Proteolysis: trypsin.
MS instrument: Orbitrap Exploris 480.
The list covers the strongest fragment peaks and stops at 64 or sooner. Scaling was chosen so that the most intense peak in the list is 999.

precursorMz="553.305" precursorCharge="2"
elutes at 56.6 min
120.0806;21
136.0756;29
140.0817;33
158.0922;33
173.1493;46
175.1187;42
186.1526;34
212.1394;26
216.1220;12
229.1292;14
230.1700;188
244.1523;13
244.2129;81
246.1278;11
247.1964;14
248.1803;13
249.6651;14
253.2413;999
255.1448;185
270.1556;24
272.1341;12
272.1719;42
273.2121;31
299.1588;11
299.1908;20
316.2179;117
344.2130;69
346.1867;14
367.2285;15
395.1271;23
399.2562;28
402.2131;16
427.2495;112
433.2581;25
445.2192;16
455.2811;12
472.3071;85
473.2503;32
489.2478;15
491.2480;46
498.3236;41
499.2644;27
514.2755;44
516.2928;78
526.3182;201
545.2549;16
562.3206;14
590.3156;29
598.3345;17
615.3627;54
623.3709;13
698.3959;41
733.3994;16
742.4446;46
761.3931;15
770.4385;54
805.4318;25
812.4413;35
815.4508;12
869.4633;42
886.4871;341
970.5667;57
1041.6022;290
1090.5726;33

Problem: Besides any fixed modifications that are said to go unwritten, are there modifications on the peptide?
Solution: Yes, namely a TMT 6/10/11-plex tag on the N-terminus and oxidation on M2.

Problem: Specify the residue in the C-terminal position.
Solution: R, arginine.

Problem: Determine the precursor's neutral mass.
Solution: It is 1104.595 Da, since (m/z − 1.00728) × 2 gives that value.

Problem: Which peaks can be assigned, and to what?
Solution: [(175.12, "y1 +R"), (272.17, "y2 +P"), (516.29, "y4 +PF"), (615.36, "y5 +V"), (344.21, "b1 +(tmt)-N"), (491.25, "b2 +M(ox)"), (590.32, "b3 +V"), (158.09, "y1-NH3"), (255.14, "y2-NH3"), (402.21, "y3-NH3"), (499.26, "y4-NH3"), (598.33, "y5-NH3"), (698.40, "y6-CH4SO"), (427.25, "b2-CH4SO"), (526.32, "b3-CH4SO"), (623.37, "b4-CH4SO"), (770.44, "b5-CH4SO"), (316.22, "a1"), (562.32, "a3"), (120.08, "immonium F"), (230.17, "cleaved tag")]

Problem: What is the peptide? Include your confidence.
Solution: (tmt)-NM(ox)VPFPR
Probability correct: 99%